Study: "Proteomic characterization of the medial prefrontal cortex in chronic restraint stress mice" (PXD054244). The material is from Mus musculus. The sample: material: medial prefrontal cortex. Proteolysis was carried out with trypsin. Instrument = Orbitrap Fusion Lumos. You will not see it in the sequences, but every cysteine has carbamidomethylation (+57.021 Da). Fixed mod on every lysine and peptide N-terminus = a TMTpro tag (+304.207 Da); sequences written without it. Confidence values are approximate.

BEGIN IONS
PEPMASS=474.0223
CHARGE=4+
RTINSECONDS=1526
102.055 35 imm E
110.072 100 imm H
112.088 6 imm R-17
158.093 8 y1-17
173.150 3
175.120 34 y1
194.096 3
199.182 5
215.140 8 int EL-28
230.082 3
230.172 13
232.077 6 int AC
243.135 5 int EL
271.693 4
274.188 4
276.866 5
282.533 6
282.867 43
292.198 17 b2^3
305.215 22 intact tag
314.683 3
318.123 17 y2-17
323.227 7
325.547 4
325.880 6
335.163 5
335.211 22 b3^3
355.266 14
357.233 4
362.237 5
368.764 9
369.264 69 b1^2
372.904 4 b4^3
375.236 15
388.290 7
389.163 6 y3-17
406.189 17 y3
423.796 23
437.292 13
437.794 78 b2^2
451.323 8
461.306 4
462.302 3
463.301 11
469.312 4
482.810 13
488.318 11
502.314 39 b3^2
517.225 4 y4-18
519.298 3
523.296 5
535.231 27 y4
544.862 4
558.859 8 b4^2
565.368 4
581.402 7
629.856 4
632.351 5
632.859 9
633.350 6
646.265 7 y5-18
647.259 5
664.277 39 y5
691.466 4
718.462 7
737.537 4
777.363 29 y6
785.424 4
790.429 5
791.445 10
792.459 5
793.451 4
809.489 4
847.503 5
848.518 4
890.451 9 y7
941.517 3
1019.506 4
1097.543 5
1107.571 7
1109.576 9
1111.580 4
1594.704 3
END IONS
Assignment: KHELLEEACR
ID confidence: secure
Alternative assignments: n/a
Mods: only the fixed ones
Molecular formula: C69[13C]14H139N19[15N]4O24S
Mass error: +8.7 ppm
Intensity explained: 61%
Protein: Liprin-alpha-3 (Ppfia3, P60469)
Location: 821-830
Taxon: Mus musculus